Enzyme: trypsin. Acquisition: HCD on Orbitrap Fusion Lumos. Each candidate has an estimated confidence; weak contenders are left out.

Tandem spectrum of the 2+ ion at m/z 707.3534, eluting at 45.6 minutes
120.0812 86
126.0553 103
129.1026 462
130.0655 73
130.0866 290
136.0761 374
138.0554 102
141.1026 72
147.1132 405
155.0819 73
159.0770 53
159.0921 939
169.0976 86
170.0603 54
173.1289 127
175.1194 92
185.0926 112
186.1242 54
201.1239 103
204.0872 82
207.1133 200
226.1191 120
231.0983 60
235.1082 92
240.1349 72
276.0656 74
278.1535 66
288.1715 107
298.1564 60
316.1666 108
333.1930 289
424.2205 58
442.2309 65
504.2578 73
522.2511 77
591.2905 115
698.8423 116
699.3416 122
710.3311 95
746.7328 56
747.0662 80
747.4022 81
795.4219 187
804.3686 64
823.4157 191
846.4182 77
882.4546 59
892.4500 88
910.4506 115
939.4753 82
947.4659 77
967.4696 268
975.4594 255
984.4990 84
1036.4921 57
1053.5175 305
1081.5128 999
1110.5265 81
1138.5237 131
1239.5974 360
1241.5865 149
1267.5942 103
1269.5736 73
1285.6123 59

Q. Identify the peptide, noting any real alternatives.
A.
- AYMRTSISGNWK (prob. 99%)

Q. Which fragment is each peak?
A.
y1: 147.1132
y2: 333.1930
y4: 504.2578
y5: 591.2905
y8: 892.4500
b2: 235.1082
b4: 522.2511
b6: 710.3311
b7: 823.4157
b8: 910.4506
b9: 967.4696
b10: 1081.5128
b11: 1267.5942
y1-H2O: 129.1026
y1-NH3: 130.0866
y2-NH3: 316.1666
a2: 207.1133
a7: 795.4219
a8: 882.4546
a9: 939.4753
a10: 1053.5175
a11: 1239.5974
precursor-NH3²⁺: 698.8423
int(SI-CO): 173.1289
int(SI): 201.1239
Imm-Y: 136.0761
Imm-W: 159.0921
precursor-NH3²⁺+i: 699.3416